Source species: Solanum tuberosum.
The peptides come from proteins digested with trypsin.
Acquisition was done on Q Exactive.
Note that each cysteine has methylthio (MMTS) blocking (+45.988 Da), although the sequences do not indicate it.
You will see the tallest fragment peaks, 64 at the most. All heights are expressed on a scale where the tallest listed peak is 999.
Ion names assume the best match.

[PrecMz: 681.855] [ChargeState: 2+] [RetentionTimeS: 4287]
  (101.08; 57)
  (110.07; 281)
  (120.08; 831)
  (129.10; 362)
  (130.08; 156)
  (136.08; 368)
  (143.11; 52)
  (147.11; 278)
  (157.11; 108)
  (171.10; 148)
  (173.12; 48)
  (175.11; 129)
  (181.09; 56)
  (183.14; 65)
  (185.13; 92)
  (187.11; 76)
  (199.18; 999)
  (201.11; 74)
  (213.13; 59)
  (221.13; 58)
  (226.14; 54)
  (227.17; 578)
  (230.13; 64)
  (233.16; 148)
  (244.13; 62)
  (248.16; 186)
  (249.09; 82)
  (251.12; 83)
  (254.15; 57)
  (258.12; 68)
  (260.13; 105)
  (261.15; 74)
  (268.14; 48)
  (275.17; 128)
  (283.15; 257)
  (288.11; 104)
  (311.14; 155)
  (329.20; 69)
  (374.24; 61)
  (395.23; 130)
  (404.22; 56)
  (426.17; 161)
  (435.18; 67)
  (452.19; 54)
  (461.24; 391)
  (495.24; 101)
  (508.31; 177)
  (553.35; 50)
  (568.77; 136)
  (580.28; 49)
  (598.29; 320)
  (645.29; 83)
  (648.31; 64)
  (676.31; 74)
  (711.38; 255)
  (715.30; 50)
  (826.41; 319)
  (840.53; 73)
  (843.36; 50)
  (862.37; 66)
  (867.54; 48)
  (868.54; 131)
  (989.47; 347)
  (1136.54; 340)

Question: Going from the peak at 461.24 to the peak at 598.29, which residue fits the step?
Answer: Gap 137.05: histidine (H), residue mass 137.06.

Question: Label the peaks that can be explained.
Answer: 120.08 imm F, 227.17 b2, 461.24 y5, 136.08 imm Y, 129.10 y1-H2O, 989.47 y9, 1136.54 y10, 598.29 y6, 826.41 y8, 110.07 imm H, 147.11 y1, 711.38 y7, 568.77 y10²⁺, 275.17 y3, 495.24 y9²⁺, 374.24 b3, 404.22 y4, 580.28 y6-H2O

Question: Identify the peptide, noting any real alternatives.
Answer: LLFYDLHGEGAK
Estimated probability: 99%
Lower-ranked matches: -

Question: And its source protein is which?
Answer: Lysine--tRNA ligase (LOC102596211, M1CK13), residues 105 to 116; it is shared, with other genes numbering 1.

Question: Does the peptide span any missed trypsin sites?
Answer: Missed sites: 0.

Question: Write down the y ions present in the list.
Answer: y1, y3, y4, y5, y6, y7, y8, y9 and y10.

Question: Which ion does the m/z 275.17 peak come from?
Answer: The ion y3 gives the peak at m/z 275.17; it corresponds to the last 3 residues (GAK), charge 1+.